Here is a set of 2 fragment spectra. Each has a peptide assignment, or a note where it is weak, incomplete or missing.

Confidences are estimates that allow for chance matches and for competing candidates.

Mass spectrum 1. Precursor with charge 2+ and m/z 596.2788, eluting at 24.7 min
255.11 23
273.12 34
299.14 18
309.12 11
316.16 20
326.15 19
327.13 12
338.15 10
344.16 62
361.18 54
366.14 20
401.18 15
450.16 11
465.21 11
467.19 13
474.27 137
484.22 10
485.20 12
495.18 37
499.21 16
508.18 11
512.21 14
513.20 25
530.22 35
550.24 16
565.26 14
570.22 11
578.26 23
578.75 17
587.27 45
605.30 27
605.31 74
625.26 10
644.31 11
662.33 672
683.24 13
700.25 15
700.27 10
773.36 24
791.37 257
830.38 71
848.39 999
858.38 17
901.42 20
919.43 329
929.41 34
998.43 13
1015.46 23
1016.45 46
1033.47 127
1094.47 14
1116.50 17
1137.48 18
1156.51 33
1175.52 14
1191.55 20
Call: GTNAGQ[Deamidated]GMLEGR
Confidence in the match: 99%
Elemental formula: C46H78N16O19S | Intensity explained: 87% | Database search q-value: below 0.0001
Matched peaks:
255.11 → b3-H2O
273.12 → b3
316.16 → a4
326.15 → b4-H2O
327.13 → b4-NH3
344.16 → b4
361.18 → y3
401.18 → b5
474.27 → y4
512.21 → b6-H2O
513.20 → b6-NH3
530.22 → b6
570.22 → b7-NH3
587.27 → precursor-H2O(2+)
605.31 → y5
662.33 → y6
700.27 → b8-H2O
773.36 → y7-H2O
791.37 → y7
830.38 → y8-H2O
848.39 → y8
901.42 → y9-H2O
919.43 → y9
1015.46 → y10-H2O
1016.45 → y10-NH3
1033.47 → y10
1116.50 → y11-H2O
1191.55 → precursor

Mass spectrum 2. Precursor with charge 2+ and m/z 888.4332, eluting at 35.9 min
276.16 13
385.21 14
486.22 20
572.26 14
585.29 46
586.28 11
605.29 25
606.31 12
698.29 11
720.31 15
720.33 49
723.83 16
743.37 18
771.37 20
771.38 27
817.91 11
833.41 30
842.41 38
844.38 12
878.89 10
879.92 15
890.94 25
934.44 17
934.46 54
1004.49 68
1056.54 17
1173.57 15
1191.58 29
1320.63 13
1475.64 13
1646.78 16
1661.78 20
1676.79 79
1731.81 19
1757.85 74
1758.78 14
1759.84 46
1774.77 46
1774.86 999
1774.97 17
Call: VPTSAEWATLN[Deamidated]TNNTR
Confidence in the match: 80%
Runners-up: VPTSAEWATLNTN[Deamidated]NTR (prob. 10%); VPTSAEWATLNTNN[Deamidated]TR (prob. 10%)
Matched peaks (best match):
385.21 → b4
486.22 → PTSAE internal
585.29 → b6
605.29 → y5
720.33 → y6
743.37 → a7
771.37 → b7
833.41 → y7
842.41 → b8
879.92 → precursor-NH3(2+)
934.46 → y8
1056.54 → b10
1173.57 → y10-H2O
1191.58 → y10
1320.63 → y11
1676.79 → y15

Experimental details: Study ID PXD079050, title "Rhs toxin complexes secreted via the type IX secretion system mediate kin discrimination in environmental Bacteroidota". The sample was sourced from Chryseobacterium nematophagum. Digestion enzyme: trypsin. Measured on timsTOF HT.